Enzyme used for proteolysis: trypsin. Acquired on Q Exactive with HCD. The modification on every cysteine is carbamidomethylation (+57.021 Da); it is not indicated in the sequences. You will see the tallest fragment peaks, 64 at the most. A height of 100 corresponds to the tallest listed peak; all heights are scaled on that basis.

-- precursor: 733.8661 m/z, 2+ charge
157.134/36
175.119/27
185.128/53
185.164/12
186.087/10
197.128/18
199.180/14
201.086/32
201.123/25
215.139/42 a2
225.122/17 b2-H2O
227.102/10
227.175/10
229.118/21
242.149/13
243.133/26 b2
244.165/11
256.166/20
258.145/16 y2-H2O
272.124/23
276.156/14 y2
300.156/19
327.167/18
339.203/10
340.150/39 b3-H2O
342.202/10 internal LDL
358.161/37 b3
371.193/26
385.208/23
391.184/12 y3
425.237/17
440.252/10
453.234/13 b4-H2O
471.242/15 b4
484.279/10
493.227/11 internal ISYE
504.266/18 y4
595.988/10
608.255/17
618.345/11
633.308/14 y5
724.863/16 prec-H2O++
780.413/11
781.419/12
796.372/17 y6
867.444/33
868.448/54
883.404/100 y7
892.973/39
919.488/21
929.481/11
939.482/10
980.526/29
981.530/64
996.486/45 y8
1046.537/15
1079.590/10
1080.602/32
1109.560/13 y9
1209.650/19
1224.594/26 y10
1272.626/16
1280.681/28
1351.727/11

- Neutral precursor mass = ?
  Take the m/z, subtract 1.00728, multiply what remains by 2, and you get 1465.718 Da.

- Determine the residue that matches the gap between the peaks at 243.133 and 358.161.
  The match is aspartate (D): gap 115.028, residue mass 115.027.

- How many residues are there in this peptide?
  Peptide length = 12 residues.

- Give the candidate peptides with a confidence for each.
  ELDLISYELDEK, 0.99

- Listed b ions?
  b2, b3 and b4.

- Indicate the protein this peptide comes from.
  Uncharacterized protein aq_1822 (aq_1822, O67683), residues 2 to 13.

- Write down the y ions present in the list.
  y2, y3, y4, y5, y6, y7, y8, y9 and y10.

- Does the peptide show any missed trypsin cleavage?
  Zero.